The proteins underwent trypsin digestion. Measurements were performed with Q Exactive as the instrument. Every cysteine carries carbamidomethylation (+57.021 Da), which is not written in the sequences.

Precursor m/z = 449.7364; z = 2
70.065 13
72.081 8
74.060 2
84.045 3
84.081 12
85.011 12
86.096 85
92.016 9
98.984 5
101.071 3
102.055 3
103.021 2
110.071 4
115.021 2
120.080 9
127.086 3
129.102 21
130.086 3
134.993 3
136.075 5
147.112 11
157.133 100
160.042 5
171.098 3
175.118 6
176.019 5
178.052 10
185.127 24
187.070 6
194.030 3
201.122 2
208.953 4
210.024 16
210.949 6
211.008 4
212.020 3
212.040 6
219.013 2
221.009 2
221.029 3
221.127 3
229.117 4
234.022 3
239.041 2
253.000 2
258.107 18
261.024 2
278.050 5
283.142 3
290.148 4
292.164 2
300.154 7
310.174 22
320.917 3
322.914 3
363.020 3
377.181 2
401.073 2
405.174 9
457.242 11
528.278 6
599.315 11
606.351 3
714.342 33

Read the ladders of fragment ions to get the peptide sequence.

A precursor at m/z 449.7364 with charge 2+ means a neutral mass of 897.458 Da.

y fragments, read from the C-terminus, starting with one water and one proton (19.018):
y1 147.112: +128.094 = K
y2 310.174: +163.062 = Y
y3 457.242: +147.068 = F
y4 528.278: +71.036 = A
y5 599.315: +71.037 = A
y6 714.342: +115.027 = D
Delta (MH+ - last y): 184.12 = a gap (could be A + L/I, in either order)

We read the b series from the N-terminus, starting from a proton (1.007):
b2 185.127: +184.120 = a gap (could be A + L/I, in either order)
b3 300.154: +115.027 = D

These steps get as far as [184.120 Da]DAAFYK, leaving the gaps open.

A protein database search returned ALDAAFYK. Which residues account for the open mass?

AL weighs 184.121, for the gap of 184.120.
Whole peptide: calculated 897.460 Da, measured 897.458.

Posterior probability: 99%
Interpreted peaks:
147.112: y1
310.174: y2
457.242: y3
528.278: y4
599.315: y5
714.342: y6
185.127: b2
300.154: b3
129.102: y1-H2O
130.086: y1-NH3
292.164: y2-H2O
157.133: a2
187.070: internal DA
201.122: internal LD-CO
229.117: internal LD
258.107: internal DAA
290.148: internal AAF
405.174: internal DAAF
84.081: imm K-NH3
86.096: imm L/I
120.080: imm F
136.075: imm Y